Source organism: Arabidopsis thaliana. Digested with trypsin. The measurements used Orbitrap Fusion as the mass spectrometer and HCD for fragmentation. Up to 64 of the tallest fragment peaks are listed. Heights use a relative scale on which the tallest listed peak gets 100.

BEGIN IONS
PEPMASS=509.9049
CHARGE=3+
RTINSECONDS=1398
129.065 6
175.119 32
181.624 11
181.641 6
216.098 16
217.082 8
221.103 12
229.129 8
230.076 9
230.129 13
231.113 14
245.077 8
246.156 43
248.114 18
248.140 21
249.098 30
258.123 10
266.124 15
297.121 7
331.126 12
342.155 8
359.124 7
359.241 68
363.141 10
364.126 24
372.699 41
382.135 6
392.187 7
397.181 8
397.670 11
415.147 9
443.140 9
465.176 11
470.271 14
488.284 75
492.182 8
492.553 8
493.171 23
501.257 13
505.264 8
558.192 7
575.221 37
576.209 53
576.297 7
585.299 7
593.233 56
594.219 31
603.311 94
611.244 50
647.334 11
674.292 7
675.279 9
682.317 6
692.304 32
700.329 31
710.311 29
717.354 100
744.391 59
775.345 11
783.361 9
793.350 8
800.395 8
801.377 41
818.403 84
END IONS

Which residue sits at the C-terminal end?
R, that is, arginine.

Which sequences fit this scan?
* QHDETVTNDEIAR	firm

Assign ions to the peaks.
y(1) 175.119
internal-TN 216.098
internal-DE-CO 217.082
y(2)-NH3 229.129
internal-ND 230.076
internal-DE 245.077
y(2) 246.156
b(2)-H2O 248.114
b(2)-NH3 249.098
b(2) 266.124
b(5)-H2O++ 297.121
internal-TND 331.126
y(3) 359.241
b(3)-H2O 363.141
b(3)-NH3 364.126
internal-HDE 382.135
b(7)-H2O++ 397.181
b(7)-NH3++ 397.670
y(4)-H2O 470.271
y(4) 488.284
b(4)-H2O 492.182
b(4)-NH3 493.171
y(5)-H2O 585.299
b(5)-H2O 593.233
b(5)-NH3 594.219
y(5) 603.311
b(5) 611.244
a(6) 682.317
b(6)-H2O 692.304
y(12)++ 700.329
b(6) 710.311
y(6) 717.354
b(7)-H2O 793.350
y(7)-H2O 800.395
y(7)-NH3 801.377
y(7) 818.403

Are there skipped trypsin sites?
None were missed.

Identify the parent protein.
S-adenosylmethionine synthase 1 (SAM1, P23686), residues 196 to 208; number of other genes with the same peptide: 4.

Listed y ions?
y1, y2, y3, y4, y5, y6, y7 and y12.